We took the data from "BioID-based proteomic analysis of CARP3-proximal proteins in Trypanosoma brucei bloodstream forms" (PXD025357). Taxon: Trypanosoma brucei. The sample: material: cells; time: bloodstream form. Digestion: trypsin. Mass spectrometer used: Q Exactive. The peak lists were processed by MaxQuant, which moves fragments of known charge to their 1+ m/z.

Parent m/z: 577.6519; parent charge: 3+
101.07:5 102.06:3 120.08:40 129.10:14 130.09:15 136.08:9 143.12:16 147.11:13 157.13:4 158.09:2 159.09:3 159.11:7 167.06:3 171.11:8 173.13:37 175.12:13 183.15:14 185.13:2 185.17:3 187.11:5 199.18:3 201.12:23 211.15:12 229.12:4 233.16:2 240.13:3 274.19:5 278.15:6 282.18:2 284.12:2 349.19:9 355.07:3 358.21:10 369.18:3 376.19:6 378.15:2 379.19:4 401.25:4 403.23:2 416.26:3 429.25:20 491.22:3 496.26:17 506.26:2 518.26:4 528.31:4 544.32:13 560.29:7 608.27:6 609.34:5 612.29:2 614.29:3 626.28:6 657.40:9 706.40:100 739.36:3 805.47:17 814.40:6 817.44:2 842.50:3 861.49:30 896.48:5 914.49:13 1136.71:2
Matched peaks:
101.07 → Q immonium
102.06 → E immonium
120.08 → F immonium
158.09 → y1-NH3+
175.12 → y1+
240.13 → b3+
369.18 → b4+
416.26 → y3+
544.32 → y4+
626.28 → b7-H2O+
657.40 → y5+
739.36 → b8-H2O+
861.49 → y7+
Peptide call: PAAESSTLIGFLQQLR (confidence 99%)
Modifications: none; Theoretical neutral mass: 1729.9363 Da; Precursor mass error: -1.4 ppm; Explained intensity: 22%; Backbone bonds with an ion: 7 of 15; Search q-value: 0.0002; Protein match: Small nuclear ribonucleoprotein SmD1 (Tb07.13M20.190, D6XKM9); Residues: 2-17; Protein's organism: Trypanosoma brucei; Observed mass: 1729.934 Da; Residues the ladder does not order: P1-A3, S5-I9, G10-F11, Q14-L15